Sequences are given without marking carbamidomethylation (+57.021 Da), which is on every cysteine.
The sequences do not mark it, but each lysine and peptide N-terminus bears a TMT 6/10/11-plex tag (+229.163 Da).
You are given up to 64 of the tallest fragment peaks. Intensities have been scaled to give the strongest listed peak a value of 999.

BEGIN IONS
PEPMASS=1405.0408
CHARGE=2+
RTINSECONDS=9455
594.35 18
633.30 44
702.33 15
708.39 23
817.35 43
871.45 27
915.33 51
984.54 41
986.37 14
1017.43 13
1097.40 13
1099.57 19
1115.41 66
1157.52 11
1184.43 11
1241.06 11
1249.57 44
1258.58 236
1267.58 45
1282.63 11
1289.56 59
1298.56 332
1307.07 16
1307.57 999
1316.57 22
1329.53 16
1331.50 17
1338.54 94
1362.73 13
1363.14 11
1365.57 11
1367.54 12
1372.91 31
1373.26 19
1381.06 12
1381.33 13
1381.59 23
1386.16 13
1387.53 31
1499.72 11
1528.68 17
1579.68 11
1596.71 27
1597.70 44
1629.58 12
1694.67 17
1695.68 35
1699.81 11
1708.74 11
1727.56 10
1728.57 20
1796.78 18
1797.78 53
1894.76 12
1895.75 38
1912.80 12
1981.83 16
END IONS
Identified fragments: 1115.41 = b8, 915.33 = b6, 1597.70 = y11-H3PO4 M+1, 633.30 = b4, 817.35 = b6-H3PO4, 984.54 = y6, 1695.68 = y11 M+1, 871.45 = y5, 1596.71 = y11-H3PO4, 708.39 = y4, 1728.57 = b13-H3PO4 M+1, 1099.57 = y7, 1796.78 = y13-H3PO4, 594.35 = y3, 1694.67 = y11, 1331.50 = b10-H3PO4, 702.33 = b5-H3PO4, 986.37 = b7, 1017.43 = b8-H3PO4, 1097.40 = b8-H2O, 1894.76 = y13, 1282.63 = y9-H3PO4, 1184.43 = b9-H3PO4, 1727.56 = b13-H3PO4
Best candidate: SSNDS(ph)DAES(ph)FNS(ph)DLYNSMK
Confidence: 95%
Alternatives: nothing close
Modifications: phosphorylation on S5, phosphorylation on S9 and phosphorylation on S12
Error: -0.4 ppm
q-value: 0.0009
Source protein: Uncharacterized protein (PF3D7_1466800, Q8IKG9)
Position in protein: 597-615
Organism: Plasmodium falciparum
Measured neutral mass: 2808.067 Da

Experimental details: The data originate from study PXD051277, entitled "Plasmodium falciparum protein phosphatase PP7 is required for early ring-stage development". The sample comes from Plasmodium falciparum 3D7. Sample details: strain: 3D7 DiCre PP7-HA:loxP; material: schizonts (saponin-lysed parasite pellet); medium: RPMI 1640 with Albumax II in human erythrocytes; extract: SMOAC phosphopeptide enrichment, basic reversed-phase fractionation; tmt channels: vehicle (DMSO) vs rapamycin-induced PP7 disruption, 5 each; fraction: fraction 4. Proteins were subjected to digestion with trypsin. Data were collected with CID fragmentation on Orbitrap Eclipse.